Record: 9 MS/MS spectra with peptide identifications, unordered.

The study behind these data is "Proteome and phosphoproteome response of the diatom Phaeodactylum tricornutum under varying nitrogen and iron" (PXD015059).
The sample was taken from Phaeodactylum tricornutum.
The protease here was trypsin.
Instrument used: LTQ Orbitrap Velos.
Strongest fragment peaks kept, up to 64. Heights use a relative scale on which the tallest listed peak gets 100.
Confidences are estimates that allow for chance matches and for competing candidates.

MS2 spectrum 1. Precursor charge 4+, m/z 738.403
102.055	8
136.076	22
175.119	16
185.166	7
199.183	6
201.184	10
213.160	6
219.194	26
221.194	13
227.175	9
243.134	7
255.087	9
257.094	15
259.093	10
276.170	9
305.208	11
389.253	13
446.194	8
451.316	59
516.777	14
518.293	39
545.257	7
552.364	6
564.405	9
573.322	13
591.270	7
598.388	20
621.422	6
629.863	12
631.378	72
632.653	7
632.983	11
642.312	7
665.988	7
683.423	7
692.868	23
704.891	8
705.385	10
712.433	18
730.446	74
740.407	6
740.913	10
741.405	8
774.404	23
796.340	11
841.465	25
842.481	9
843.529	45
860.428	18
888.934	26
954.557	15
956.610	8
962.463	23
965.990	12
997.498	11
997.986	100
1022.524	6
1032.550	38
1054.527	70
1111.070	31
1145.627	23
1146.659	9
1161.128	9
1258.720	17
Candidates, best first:
1) (+304.21)-NM(+15.99)DDVGK(+304.21)YGDGFALLVLELTR (prob. 99%)
Modified residues: an iTRAQ 8-plex tag on the N-terminus, oxidation on M2 and an iTRAQ 8-plex tag on K7
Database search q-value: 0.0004
Stretches of unproven order: N1-D4, V5-K7, G9-D10
Fragment assignments: y1 (175.119) | y2 (276.170) | y3 (389.253) | y4 (518.293) | y5 (631.378) | y6 (730.446) | y7 (843.529) | y8 (956.610) | b4 (796.340) | b7^2 (692.868) | b8^2 (774.404) | b10^2 (860.428) | b11^2 (888.934) | b12^2 (962.463) | b13^2 (997.986) | b14^2 (1054.527) | b15^2 (1111.070) | y6-H2O (712.433) | LV-CO internal (185.166) | LV internal (213.160) | LL internal (227.175) | LE internal (243.134) | imm(E) (102.055) | imm(Y) (136.076)

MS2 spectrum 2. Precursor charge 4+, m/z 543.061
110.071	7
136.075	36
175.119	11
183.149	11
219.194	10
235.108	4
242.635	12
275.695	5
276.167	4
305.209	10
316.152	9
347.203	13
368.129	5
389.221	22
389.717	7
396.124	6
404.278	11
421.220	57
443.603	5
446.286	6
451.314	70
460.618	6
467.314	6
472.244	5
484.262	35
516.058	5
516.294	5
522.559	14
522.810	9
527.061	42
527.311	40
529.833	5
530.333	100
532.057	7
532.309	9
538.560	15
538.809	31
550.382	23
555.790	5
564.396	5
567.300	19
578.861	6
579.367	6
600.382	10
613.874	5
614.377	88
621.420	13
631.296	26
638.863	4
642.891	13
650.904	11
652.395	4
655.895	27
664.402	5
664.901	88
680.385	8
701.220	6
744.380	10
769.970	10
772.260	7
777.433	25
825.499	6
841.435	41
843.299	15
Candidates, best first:
1) (+304.21)-VAFRIPAPATPLM(+15.99)HATR (prob. 99%)
Modified residues: an iTRAQ 8-plex tag on the N-terminus and oxidation on M13
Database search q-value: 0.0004
Stretches of unproven order: A2-I5, P6-A7
Fragment assignments: y1 (175.119) | y2 (276.167) | y3 (347.203) | y4 (484.262) | y4^2 (242.635) | y5 (631.296) | y5^2 (316.152) | y6 (744.380) | y7 (841.435) | y7^2 (421.220) | y10^2 (555.790) | b1 (404.278) | b5^2 (446.286) | b7^2 (530.333) | b8^2 (578.861) | b9^2 (614.377) | b10^2 (664.901) | b12^2 (769.970) | y5-CH4SO (567.300) | y6-CH4SO (680.385) | y7-CH4SO (777.433) | y7-CH4SO^2 (389.221) | b10-H2O^2 (655.895) | precursor-CH4SO^4 (527.061) | precursor-H2O^4 (538.560) | precursor-NH3^4 (538.809) | imm(H) (110.071) | precursor-CH4SO^4 isotope (527.311) | b8^2 isotope (579.367)

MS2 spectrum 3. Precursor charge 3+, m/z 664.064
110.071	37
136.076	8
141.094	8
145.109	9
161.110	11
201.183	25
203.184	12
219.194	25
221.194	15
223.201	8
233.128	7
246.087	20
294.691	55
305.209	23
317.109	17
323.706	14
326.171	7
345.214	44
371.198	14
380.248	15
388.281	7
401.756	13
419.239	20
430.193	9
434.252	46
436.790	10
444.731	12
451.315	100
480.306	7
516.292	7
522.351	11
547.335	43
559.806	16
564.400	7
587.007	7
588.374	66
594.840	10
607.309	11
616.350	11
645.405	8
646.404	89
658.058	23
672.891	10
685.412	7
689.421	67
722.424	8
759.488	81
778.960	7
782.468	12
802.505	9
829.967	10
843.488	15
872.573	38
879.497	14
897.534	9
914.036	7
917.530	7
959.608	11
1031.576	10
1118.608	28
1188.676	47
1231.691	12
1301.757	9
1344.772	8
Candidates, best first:
1) (+304.21)-EIVLLSNDITHK(+304.21) (prob. 99%)
Modified residues: an iTRAQ 8-plex tag on the N-terminus and an iTRAQ 8-plex tag on K12
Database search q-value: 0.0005
Stretches of unproven order: none
Fragment assignments: y1 (451.315) | y2 (588.374) | y2^2 (294.691) | y3 (689.421) | y3^2 (345.214) | y4 (802.505) | y4^2 (401.756) | y5 (917.530) | y6 (1031.576) | y6^2 (516.292) | y7 (1118.608) | y7^2 (559.806) | y8 (1231.691) | y8^2 (616.350) | y9 (1344.772) | y9^2 (672.891) | y10^2 (722.424) | y11^2 (778.960) | b1 (434.252) | b2 (547.335) | b3 (646.404) | b4 (759.488) | b5 (872.573) | b6 (959.608) | b8 (1188.676) | b9 (1301.757) | precursor-H2O^3 (658.058) | SND internal (317.109) | LSND internal (430.193) | imm(H) (110.071) | intact tag (305.209)

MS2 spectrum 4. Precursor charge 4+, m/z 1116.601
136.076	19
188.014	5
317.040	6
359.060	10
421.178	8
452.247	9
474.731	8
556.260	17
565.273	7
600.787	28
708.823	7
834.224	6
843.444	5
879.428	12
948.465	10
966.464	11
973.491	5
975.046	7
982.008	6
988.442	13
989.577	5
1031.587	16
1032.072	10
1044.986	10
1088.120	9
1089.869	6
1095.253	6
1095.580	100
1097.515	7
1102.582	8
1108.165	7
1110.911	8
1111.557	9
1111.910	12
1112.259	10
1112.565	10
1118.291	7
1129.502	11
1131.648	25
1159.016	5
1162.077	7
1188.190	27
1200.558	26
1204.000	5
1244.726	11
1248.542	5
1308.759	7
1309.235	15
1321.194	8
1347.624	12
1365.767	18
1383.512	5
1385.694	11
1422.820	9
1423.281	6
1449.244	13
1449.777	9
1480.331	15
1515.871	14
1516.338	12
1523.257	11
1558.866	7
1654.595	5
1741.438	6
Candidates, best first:
1) (+304.21)-SAADTESYAFSADINQLLSLIINTFYSNK(+304.21)EIFLR (prob. 90%)
Modified residues: an iTRAQ 8-plex tag on the N-terminus and an iTRAQ 8-plex tag on K29
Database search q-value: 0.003
Stretches of unproven order: S1-E6, Y8-A9, S11-I14, I22-R34
Fragment assignments: y13^2 (975.046) | y14^2 (1031.587) | y15^2 (1088.120) | y16^2 (1131.648) | y17^2 (1188.190) | y18^2 (1244.726) | y19^2 (1308.759) | y20^2 (1365.767) | y24^2 (1558.866) | b6 (879.428) | b7 (966.464) | b9 (1200.558) | b10 (1347.624) | b7-H2O (948.465) | imm(Y) (136.076)

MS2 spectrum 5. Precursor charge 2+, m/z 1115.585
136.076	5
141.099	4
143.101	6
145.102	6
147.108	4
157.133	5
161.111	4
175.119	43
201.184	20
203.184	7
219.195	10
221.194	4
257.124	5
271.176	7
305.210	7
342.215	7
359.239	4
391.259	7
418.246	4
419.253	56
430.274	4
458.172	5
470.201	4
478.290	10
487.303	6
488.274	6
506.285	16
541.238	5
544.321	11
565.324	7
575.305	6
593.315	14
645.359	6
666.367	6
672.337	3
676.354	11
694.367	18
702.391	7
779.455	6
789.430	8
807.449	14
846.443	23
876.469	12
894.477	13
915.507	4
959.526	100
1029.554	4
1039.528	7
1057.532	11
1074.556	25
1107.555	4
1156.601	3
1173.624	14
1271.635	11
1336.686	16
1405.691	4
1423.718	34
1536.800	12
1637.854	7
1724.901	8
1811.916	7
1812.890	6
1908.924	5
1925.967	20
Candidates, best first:
1) (+304.21)-NSSTLSYVDLGSGTGGAAIR (prob. 99%)
Modified residues: an iTRAQ 8-plex tag on the N-terminus
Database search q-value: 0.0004
Stretches of unproven order: A18-I19
Fragment assignments: y1 (175.119) | y3 (359.239) | y4 (430.274) | y5 (487.303) | y6 (544.321) | y7 (645.359) | y8 (702.391) | y9 (789.430) | y10 (846.443) | y11 (959.526) | y12 (1074.556) | y13 (1173.624) | y14 (1336.686) | y15 (1423.718) | y16 (1536.800) | y17 (1637.854) | y18 (1724.901) | y19 (1811.916) | b1 (419.253) | b2 (506.285) | b3 (593.315) | b4 (694.367) | b5 (807.449) | b6 (894.477) | b7 (1057.532) | b8 (1156.601) | b9 (1271.635) | y2-NH3 (271.176) | y3-NH3 (342.215) | y15-H2O (1405.691) | b2-H2O (488.274) | b3-H2O (575.305) | b4-H2O (676.354) | b6-H2O (876.469) | b7-H2O (1039.528) | b18-NH3 (1925.967) | a1 (391.259) | a2 (478.290) | a3 (565.324) | a5 (779.455) | a7 (1029.554) | GGAA internal (257.124) | imm(Y) (136.076) | intact tag (305.210)

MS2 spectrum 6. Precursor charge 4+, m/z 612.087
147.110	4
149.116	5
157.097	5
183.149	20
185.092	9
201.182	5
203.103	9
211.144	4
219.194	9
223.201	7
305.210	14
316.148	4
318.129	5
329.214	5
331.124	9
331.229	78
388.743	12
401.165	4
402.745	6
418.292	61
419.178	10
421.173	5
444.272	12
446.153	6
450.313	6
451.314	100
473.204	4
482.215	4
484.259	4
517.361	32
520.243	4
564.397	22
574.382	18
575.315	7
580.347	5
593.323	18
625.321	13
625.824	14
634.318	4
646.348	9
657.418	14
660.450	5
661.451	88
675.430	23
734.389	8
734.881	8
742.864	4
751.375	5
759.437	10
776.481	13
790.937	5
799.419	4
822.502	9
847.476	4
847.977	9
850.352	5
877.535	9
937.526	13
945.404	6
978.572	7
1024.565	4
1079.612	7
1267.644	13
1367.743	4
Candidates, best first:
1) (+304.21)-IVGTFDSQDVTTTDPIK(+304.21) (prob. 99%)
Modified residues: an iTRAQ 8-plex tag on the N-terminus and an iTRAQ 8-plex tag on K17
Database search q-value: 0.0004
Stretches of unproven order: Q8-D9
Fragment assignments: y1 (451.314) | y2 (564.397) | y3 (661.451) | y3^2 (331.229) | y4 (776.481) | y4^2 (388.743) | y5 (877.535) | y6 (978.572) | y7 (1079.612) | b1 (418.292) | b2 (517.361) | b3 (574.382) | b4 (675.430) | b5 (822.502) | b6 (937.526) | b7 (1024.565) | b9 (1267.644) | y4-NH3 (759.437) | b4-H2O (657.418) | VG internal (157.097) | PI-CO internal (183.149) | TT-H2O internal (185.092) | TT internal (203.103) | PI internal (211.144) | DVT internal (316.148) | TTD internal (318.129) | DSQ internal (331.124) | TTTD internal (419.178) | intact tag (305.210)

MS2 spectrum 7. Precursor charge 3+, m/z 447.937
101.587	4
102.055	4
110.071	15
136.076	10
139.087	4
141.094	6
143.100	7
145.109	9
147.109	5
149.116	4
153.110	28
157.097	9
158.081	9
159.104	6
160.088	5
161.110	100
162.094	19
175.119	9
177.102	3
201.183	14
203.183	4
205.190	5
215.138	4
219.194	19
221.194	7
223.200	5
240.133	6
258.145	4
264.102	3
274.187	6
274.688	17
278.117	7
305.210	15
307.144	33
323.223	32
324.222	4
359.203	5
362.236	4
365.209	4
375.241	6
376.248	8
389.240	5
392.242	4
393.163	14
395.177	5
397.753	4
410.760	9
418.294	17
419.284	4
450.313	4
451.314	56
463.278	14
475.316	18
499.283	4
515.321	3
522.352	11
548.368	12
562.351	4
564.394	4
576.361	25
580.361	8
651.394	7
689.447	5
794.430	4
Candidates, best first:
1) (+304.21)-LGFDGPK(+304.21) (prob. 90%)
Modified residues: an iTRAQ 8-plex tag on the N-terminus and an iTRAQ 8-plex tag on K7
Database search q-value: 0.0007
Stretches of unproven order: F3-G5
Fragment assignments: y1 (451.314) | y2 (548.368) | y2^2 (274.688) | b1 (418.294) | b2 (475.316) | b5 (794.430) | intact tag (305.210)

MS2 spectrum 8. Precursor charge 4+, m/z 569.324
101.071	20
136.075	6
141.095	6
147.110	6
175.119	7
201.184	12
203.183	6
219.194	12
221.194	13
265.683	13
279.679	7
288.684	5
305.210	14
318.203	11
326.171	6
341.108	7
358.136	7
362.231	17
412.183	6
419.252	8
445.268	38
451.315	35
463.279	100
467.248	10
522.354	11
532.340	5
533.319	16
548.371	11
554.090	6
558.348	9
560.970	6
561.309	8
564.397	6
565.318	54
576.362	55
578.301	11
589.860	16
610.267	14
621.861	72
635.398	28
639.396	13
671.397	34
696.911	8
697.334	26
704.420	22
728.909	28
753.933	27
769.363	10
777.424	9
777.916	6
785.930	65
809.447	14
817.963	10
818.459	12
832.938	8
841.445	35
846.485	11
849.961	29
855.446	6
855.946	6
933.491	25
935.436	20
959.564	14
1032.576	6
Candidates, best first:
1) (+304.21)-GTIQNDVLK(+304.21)EFM(+15.99)VR (prob. 99%)
Modified residues: an iTRAQ 8-plex tag on the N-terminus, an iTRAQ 8-plex tag on K9 and oxidation on M12
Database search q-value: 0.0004
Stretches of unproven order: E10-V13
Fragment assignments: y1 (175.119) | y5 (697.334) | y6^2 (565.318) | y7^2 (621.861) | y8^2 (671.397) | y9^2 (728.909) | y10^2 (785.930) | y11^2 (849.961) | b1 (362.231) | b2 (463.279) | b3 (576.362) | b4 (704.420) | b5 (818.459) | b6 (933.491) | b7 (1032.576) | y6-CH4SO^2 (533.319) | y7-CH4SO^2 (589.860) | y8-CH4SO^2 (639.396) | y9-CH4SO^2 (696.911) | y10-CH4SO^2 (753.933) | y10-NH3^2 (777.424) | y11-CH4SO^2 (817.963) | y11-NH3^2 (841.445) | b2-H2O (445.268) | b3-H2O (558.348) | a3 (548.371) | QND internal (358.136) | imm(Q) (101.071) | intact tag (305.210)

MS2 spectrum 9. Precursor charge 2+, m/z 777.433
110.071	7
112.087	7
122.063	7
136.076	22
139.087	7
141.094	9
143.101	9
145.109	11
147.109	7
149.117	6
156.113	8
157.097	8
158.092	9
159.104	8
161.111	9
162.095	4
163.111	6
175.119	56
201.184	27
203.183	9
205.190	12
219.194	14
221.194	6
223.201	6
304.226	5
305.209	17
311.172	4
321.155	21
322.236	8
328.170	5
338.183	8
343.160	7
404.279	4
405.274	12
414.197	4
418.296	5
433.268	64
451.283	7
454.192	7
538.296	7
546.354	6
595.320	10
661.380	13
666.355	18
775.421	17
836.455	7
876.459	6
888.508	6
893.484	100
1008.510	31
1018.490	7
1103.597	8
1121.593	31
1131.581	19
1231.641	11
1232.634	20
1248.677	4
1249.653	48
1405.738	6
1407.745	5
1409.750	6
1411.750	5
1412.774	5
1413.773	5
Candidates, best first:
1) (+304.21)-QIDGGIAGSLYR (prob. 99%)
Modified residues: an iTRAQ 8-plex tag on the N-terminus
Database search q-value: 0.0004
Stretches of unproven order: none
Fragment assignments: y1 (175.119) | y2 (338.183) | y4 (538.296) | y5 (595.320) | y6 (666.355) | y8 (836.455) | y9 (893.484) | y10 (1008.510) | y11 (1121.593) | b1 (433.268) | b2 (546.354) | b3 (661.380) | b5 (775.421) | b6 (888.508) | b9 (1103.597) | y1-NH3 (158.092) | y2-NH3 (321.155) | y9-NH3 (876.459) | a1 (405.274) | IDGG internal (343.160) | imm(R-NH3) (112.087) | imm(Y) (136.076)